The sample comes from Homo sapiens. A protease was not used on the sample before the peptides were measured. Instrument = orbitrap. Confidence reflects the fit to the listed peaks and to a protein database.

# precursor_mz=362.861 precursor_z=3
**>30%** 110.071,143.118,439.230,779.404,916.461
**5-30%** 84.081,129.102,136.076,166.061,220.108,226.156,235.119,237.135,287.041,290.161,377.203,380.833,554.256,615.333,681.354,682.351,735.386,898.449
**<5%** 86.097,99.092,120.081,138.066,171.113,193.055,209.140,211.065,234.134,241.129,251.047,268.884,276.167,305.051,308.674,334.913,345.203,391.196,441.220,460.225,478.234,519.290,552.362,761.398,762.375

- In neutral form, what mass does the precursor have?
  A neutral mass of 1085.561 Da follows from (m/z − 1.00728) × 3.

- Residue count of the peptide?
  Its length is 9 residues.

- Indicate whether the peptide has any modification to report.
  Negative.

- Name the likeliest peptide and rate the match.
  AVHPKDTRY [almost certain]

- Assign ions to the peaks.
  439.23  y3 +TRY
554.26  y4 +D
682.35  y5 +K
779.40  y6 +P
916.46  y7 +H
171.11  b2 +AV
761.40  y6-H2O
762.38  y6-NH3
898.45  y7-H2O
290.16  b3-H2O
143.12  a2
209.14  VH-CO internal
226.16  PK internal
235.12  HP internal
237.14  VH internal
84.08  imm K-NH3
110.07  imm H
136.08  imm Y

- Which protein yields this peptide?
  Valine--tRNA ligase (VARS1, P26640), residues 548 to 556.

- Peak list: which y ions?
  y3, y4, y5, y6 and y7.

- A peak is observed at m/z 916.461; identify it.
  Ion: y7. m/z: 916.461. Corresponds to the last 7 residues (HPKDTRY), charge 1+.

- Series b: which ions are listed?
  b2.